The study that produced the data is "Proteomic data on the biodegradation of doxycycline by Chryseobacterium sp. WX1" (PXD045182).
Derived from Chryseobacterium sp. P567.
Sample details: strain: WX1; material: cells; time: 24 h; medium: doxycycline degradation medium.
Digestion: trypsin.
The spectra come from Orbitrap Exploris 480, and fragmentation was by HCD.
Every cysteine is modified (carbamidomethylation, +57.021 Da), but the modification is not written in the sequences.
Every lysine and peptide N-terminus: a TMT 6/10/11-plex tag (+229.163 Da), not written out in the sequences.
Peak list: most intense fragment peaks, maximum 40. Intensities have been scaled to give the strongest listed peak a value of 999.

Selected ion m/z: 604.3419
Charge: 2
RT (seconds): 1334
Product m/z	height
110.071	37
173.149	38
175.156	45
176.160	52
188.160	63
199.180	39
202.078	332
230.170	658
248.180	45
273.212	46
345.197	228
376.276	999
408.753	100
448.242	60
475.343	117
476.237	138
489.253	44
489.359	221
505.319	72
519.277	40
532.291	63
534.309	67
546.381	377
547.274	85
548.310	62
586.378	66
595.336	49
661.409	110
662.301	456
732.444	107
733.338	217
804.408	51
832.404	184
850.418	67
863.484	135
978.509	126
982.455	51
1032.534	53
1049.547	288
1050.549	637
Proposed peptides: {"DMADAVK": 0.99}
Mods: only the fixed ones; Molecular formula: C46[13C]8H92N10[15N]2O16S; Explained intensity: 61%; Bonds covered: 6 of 6; Order taken from the database: none
Annotation:
376.28,y1 +K
475.34,y2 +V
546.38,y3 +A
661.41,y4 +D
732.44,y5 +A
863.48,y6 +M
345.20,b1 +D
476.24,b2 +M
547.27,b3 +A
662.30,b4 +D
733.34,b5 +A
832.40,b6 +V
448.24,a2
519.28,a3
804.41,a6
595.34,precursor-H2O++
230.17,intact tag